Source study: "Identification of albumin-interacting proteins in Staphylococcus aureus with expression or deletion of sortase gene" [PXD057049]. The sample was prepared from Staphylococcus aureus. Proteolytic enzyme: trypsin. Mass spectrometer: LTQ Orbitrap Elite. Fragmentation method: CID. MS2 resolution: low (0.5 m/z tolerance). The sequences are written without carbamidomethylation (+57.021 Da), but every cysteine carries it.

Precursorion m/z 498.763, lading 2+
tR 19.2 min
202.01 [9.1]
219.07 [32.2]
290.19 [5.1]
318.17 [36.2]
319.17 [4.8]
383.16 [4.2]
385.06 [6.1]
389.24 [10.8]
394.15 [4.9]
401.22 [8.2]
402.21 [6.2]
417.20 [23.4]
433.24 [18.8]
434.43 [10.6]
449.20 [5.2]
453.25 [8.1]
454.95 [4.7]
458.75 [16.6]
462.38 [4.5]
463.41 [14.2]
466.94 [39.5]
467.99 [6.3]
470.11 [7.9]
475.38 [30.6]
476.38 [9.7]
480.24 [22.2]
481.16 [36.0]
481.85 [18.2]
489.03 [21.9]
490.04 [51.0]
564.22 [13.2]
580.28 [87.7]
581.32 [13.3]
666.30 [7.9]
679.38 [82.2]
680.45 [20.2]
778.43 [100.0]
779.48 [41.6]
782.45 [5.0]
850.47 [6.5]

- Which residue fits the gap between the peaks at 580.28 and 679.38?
  The spacing comes out at 99.10. That corresponds to valine (V), residue mass 99.07.

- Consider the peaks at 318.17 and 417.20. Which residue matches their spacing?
  The residue matching the gap of 99.03 is valine (V), residue mass 99.07.

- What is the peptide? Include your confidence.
  AM(+15.99)VVFGQTK - high

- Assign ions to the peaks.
  y4 = 433.24, y5 +F = 580.28, y6 +V = 679.38, y7 +V = 778.43, y8++ +M(+15.99) = 463.41, b2 +AM(+15.99) = 219.07, b3 +V = 318.17, b4 +V = 417.20, b5 +F = 564.22, b8 +GQT = 850.47, b2-NH3 = 202.01, a3 = 290.19, a4 = 389.24, p-H2O++ = 490.04, y5 iso1 = 581.32, y6 iso1 = 680.45, y7 iso1 = 779.48

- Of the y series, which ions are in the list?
  y4, y5, y6, y7 and y8.

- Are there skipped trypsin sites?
  Count: 0.

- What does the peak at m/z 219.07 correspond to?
  m/z 219.07 represents b2, namely the first 2 residues (AM), charge 1+.